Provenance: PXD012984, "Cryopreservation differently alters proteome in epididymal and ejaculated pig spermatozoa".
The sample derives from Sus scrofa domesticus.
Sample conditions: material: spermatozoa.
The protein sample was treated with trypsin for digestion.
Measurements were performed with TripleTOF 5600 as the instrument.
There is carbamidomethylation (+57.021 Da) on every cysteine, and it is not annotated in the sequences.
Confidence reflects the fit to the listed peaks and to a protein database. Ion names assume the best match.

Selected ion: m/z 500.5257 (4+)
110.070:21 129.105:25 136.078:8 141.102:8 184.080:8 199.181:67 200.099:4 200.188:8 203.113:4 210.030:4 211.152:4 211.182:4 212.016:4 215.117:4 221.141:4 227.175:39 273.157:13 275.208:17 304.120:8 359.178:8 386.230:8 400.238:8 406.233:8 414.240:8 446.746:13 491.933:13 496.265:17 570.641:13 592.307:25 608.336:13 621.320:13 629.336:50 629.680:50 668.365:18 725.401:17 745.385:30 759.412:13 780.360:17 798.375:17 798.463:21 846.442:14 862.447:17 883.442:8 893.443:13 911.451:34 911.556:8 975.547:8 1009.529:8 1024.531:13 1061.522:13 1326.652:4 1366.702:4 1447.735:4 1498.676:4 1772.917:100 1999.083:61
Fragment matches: immonium H 110.070 | a_2 199.181 | b_2 227.175 | y_2 275.208 | precursor-NH3⁴⁺ 496.265 | y_18³⁺ 629.336 | y_12²⁺ 668.365 | y_6 725.401 | y_7-CH4SO 798.463 | y_7 862.447 | y_8 975.547 | b_11 1024.531 | y_17 1772.917 | precursor 1999.083
ID: ILGSGVHSSSVLHGM[Oxidation]VFKK
Probability: 0.90
Runners-up: n/a
Modifications: oxidation on M15
Calculated monoisotopic mass: 1998.0721 Da
Precursor error: +0.8 ppm
Matched intensity: 49%
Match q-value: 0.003
Observed mass: 1998.074 Da